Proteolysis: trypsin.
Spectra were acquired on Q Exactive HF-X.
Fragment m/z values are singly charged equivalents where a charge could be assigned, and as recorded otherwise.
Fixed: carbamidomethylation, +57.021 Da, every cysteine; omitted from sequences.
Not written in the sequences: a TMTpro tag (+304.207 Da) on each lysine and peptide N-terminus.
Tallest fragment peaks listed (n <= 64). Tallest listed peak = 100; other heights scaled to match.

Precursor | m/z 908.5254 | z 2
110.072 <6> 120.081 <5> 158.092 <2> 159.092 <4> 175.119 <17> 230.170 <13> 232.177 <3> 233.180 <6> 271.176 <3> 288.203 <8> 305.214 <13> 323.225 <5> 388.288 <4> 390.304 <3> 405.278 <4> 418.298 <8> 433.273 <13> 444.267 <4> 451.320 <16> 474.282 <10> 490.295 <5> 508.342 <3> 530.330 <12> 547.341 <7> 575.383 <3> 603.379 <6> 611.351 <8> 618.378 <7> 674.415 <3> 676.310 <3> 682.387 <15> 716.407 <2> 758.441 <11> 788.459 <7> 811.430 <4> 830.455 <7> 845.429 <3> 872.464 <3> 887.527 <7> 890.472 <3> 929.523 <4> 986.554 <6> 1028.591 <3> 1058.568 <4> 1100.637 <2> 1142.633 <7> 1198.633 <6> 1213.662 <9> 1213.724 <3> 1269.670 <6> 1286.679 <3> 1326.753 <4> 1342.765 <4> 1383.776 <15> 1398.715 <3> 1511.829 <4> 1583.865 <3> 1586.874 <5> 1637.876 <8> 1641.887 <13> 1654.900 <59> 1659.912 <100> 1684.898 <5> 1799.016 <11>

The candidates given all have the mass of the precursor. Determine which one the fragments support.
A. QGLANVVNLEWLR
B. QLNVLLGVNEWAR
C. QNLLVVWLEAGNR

A - QGLANVVNLEWLR.

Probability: 99%
Ion assignments:
y1-NH3: 158.092
immonium W: 159.092
y1: 175.119
y2-NH3: 271.176
y2: 288.203
whole tag: 305.214
a1: 405.278
b1: 433.273
y3: 474.282
b2: 490.295
a3: 575.383
b3: 603.379
b4: 674.415
y5: 716.407
b5: 788.459
y6: 830.455
b6: 887.527
y7: 929.523
y8: 1028.591
b8: 1100.637
y9: 1142.633
y10: 1213.662
b9: 1213.724
y11: 1326.753
b10: 1342.765
y12: 1383.776
b11-NH3: 1511.829